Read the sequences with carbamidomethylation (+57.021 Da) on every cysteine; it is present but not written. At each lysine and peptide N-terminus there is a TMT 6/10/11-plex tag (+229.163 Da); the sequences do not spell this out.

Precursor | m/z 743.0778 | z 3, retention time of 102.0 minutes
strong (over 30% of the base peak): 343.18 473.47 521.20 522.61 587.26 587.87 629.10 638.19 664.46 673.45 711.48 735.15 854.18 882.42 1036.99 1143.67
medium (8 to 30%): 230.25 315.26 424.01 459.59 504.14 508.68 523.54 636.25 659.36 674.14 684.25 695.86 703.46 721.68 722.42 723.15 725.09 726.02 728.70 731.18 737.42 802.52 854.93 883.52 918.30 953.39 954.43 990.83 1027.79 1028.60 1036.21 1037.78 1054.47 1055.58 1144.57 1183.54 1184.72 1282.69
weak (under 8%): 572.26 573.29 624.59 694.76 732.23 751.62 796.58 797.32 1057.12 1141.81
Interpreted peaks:
424.01: b4++
473.47: b5++
504.14: y4-NH3
521.20: y4
522.61: b6++
587.26: b1 or b7++
629.10: b8-H2O++
636.25: y5
638.19: b8++
664.46: b9-H2O++
673.45: b9++
735.15: y6
737.42: precursor-H2O+++
796.58: b11++
854.18: b12++
882.42: y7
883.52: y7 M+1
953.39: y8
1054.47: y9
1055.58: y9 M+1
1183.54: y10
1184.72: y10 M+1
1282.69: y11
Ranked matches: {"KTGTVVETAFVDMTNR": "almost certain, 99%"}
Modified residues: only the fixed ones
Molecular formula: C91[13C]8H165N23[15N]2O30S
Calculated monoisotopic mass: 2226.2084 Da
Precursor mass error: +1.4 ppm
Intensity explained: 50%
Organism: Paratrimastix pyriformis

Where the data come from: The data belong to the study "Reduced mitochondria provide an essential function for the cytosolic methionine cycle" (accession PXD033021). Sample species: Paratrimastix pyriformis. Sample details: material: cells; tmt channels: differential centrifugation subcellular fractions (LOPIT). Cleavage enzyme: trypsin. Instrument: Orbitrap Fusion (fragmentation by CID). Low-resolution MS/MS; allow 0.5 m/z on fragment masses.